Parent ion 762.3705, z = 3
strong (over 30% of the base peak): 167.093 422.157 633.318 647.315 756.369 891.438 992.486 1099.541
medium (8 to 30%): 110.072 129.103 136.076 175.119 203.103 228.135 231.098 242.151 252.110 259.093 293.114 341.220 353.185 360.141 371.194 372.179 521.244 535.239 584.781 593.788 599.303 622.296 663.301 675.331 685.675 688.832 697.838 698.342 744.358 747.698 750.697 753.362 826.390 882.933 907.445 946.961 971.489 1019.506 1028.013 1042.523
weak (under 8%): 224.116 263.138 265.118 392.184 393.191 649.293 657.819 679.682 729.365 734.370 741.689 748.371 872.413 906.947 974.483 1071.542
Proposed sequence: TEELNREVAGH[Carbamidomethyl]TEQLQMSR, probability 90%
PTMs: carbamidomethylation on H11 | Elemental formula: C92H153N31O35S | Theoretical neutral mass: 2284.0866 Da | Precursor mass error: +1.3 ppm | Matched intensity: 64% | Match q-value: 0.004 | Protein match: Keratin, type I cytoskeletal 19 (KRT19, P08727) | Residues: 275-293 | Species: Homo sapiens | Residues the ladder does not order: T1-E2, N5-E7, E13-Q14, M17-S18
Labelled peaks: 175.12 [y1], 393.19 [y3], 891.44 [y7], 992.49 [y8], 593.79 [y9^2], 622.30 [y10^2], 657.82 [y11^2], 906.95 [y15^2], 1028.01 [y17^2], 685.68 [y17^3], 231.10 [b2], 360.14 [b3], 872.41 [b7], 971.49 [b8], 1042.52 [b9], 1099.54 [b10], 647.32 [b11^2], 697.84 [b12^2], 826.39 [b14^2], 882.93 [b15^2], 946.96 [b16^2], 974.48 [y8-18], 584.78 [y9-18^2], 698.34 [y12-18^2], 688.83 [b12-18^2], 753.36 [b13-18^2], 203.10 [a2], 1071.54 [a10], 756.37 [precursor-18^3], 224.12 [int(GH[Carbamidomethyl]-28)], 228.14 [int(LN)], 242.15 [int(QL)], 252.11 [int(GH[Carbamidomethyl])], 259.09 [int(EE)], 353.19 [int(EQL-18)], 371.19 [int(EQL)], 372.18 [int(EEL)], 110.07 [immonium H], 907.45 [y15^2 iso1]

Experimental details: The analysed material came from Homo sapiens. Conditions of this sample: material: integrin adhesion complexes from keratinocytes; time: 72 h culture; extract: DTBP-crosslinked integrin adhesion complex isolation, in-gel trypsin digestion. The protein sample was treated with trypsin for digestion. Data acquired on Q Exactive HF.